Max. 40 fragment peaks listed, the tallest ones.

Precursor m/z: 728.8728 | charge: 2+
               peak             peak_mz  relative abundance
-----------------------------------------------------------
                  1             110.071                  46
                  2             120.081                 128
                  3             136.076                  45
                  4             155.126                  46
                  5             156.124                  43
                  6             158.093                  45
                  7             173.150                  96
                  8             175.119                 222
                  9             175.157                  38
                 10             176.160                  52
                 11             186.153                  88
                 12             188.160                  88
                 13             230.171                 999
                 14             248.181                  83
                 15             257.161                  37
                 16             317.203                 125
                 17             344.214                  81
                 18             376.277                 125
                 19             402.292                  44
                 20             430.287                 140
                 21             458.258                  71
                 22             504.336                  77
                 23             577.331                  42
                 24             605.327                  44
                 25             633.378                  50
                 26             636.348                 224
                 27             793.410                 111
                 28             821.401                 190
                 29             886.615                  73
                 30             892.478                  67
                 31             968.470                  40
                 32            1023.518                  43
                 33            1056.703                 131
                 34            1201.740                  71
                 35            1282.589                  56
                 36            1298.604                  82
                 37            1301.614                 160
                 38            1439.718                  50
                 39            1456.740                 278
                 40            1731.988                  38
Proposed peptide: (tmt)-NNFTDFTNVR [0.99]
Modified residues: a TMT 6/10/11-plex tag on the N-terminus | Monoisotopic mass: 1455.7309 Da | Precursor error: +0.1 ppm | Organism: Homo sapiens | Measured neutral mass: 1455.731 Da | Residues whose order the peaks leave open: T4-D5, T7-V9
Matched peaks: 175.12 y1+ +R | 636.35 y5+ | 344.21 b1+ +(tmt)-N | 458.26 b2+ +N | 605.33 b3+ +F | 821.40 b5+ +TD | 968.47 b6+ +F | 158.09 y1-NH3+ | 257.16 y2-NH3+ | 577.33 a3+ | 793.41 a5+ | 1456.74 precursor+ | 120.08 imm F | 230.17 tag ion

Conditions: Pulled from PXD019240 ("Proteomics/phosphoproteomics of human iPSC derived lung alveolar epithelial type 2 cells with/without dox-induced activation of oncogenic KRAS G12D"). Source organism: Homo sapiens. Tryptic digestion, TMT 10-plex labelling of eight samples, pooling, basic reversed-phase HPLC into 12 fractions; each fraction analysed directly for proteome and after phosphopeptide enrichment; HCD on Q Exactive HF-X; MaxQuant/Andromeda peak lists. Recorded for this sample: strain: iPSC line with NKX2-1 GFP and SFTPC tdTomato reporters; material: iPSC-derived alveolar epithelial type 2 cells; genotype: doxycycline-inducible KRAS G12D in AAVS1; extract: whole proteome; tmt mix: doxycycline vs vehicle. The peptides result from digestion with trypsin. Measurements were performed with Q Exactive HF-X as the instrument. These are deconvoluted peaks, so an ion of higher charge, the precursor included, can appear at its 1+ m/z.